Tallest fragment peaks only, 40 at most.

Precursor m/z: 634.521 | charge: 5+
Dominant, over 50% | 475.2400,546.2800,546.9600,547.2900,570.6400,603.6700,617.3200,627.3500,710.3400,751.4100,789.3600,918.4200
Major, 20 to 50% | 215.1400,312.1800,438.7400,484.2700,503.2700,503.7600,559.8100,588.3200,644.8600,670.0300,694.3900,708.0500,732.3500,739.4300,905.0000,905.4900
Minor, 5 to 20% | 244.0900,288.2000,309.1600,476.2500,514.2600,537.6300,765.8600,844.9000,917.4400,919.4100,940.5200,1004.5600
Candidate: RLNGVQAHELGLVNHAVAQNEEGDAAYHR
Assignment confidence: confident, 99%
Mods: none | Formula: C134H210N46O44 | Monoisotopic mass: 3167.5609 Da | Explained intensity: 81% | Backbone bonds with an ion: 21 of 28 | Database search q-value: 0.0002 | From protein: Enoyl Coenzyme A hydratase domain containing 2 (Predicted), isoform CRA_a (Echdc2, A6JYU2) | Residues whose order the peaks leave open: R1-A7, H28-R29
Peak assignments:
- 789.3600: y7
- 570.6400: b16+++
- 751.4100: b14++
- 603.6700: b17+++
- 547.2900: b15+++ M+1
- 617.3200: y5
- 918.4200: y8
- 475.2400: y3
- 546.9600: b15+++
- 627.3500: b18+++
- 546.2800: y4
- 503.2700: b9++
- 588.3200: b11++
- 670.0300: b19+++
- 644.8600: b12++
- 708.0500: b20+++
- 312.1800: y2
- 694.3900: b13++
- 905.0000: b17++
- 732.3500: y6
- 438.7400: b8++
- 559.8100: b10++
- 739.4300: b7
- 309.1600: y5++
- 940.5200: b18++
- 1004.5600: b19++
- 765.8600: y14++

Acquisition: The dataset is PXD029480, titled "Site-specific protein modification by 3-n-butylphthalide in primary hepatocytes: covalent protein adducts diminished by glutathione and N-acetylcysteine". Organism(s): Rattus norvegicus. The proteins had been digested by trypsin. Instrument: Q Exactive HF-X.